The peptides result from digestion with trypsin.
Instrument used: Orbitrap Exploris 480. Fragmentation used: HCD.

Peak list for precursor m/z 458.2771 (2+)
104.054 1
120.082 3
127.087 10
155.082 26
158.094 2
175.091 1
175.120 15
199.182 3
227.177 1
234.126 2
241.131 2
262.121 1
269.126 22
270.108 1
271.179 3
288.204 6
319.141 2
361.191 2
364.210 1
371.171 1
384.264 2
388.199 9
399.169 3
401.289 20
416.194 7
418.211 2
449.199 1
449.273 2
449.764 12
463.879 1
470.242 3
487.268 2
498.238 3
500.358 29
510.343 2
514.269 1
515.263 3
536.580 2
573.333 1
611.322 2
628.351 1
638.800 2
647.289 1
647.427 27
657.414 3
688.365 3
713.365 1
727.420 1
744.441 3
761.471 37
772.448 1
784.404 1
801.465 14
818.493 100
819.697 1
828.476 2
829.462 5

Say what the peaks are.
175.120 = y1+ +R, 288.204 = y2+ +L, 401.289 = y3+ +I, 500.358 = y4+ +V, 647.427 = y5+ +F, 761.471 = y6+ +N, 818.493 = y7+ +G, 155.082 = b2+ +PG, 269.126 = b3+ +N, 416.194 = b4+ +F, 515.263 = b5+ +V, 628.351 = b6+ +I, 158.094 = y1-NH3+, 271.179 = y2-NH3+, 384.264 = y3-NH3+, 744.441 = y6-NH3+, 801.465 = y7-NH3+, 399.169 = b4-NH3+, 498.238 = b5-NH3+, 611.322 = b6-NH3+, 127.087 = a2+, 241.131 = a3+, 388.199 = a4+, 487.268 = a5+, 449.273 = parent-H2O++, 449.764 = parent-NH3++, 199.182 = int(IL-CO), 227.177 = int(IL), 234.126 = int(NF-CO), 262.121 = int(NF), 319.141 = int(GNF), 361.191 = int(NFV), 418.211 = int(GNFV), 120.082 = imm F

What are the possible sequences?
PGNFVILR
Est. probability: 0.99
Not ruled out: none close

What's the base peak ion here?
The peak at m/z 818.493 is y7+: the last 7 residues (GNFVILR), charge 1+.

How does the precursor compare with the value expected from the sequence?
The computed m/z is 458.2742; the error is therefore +6.4 ppm.

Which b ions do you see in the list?
b2, b3, b4, b5 and b6.

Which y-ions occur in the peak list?
y1, y2, y3, y4, y5, y6 and y7.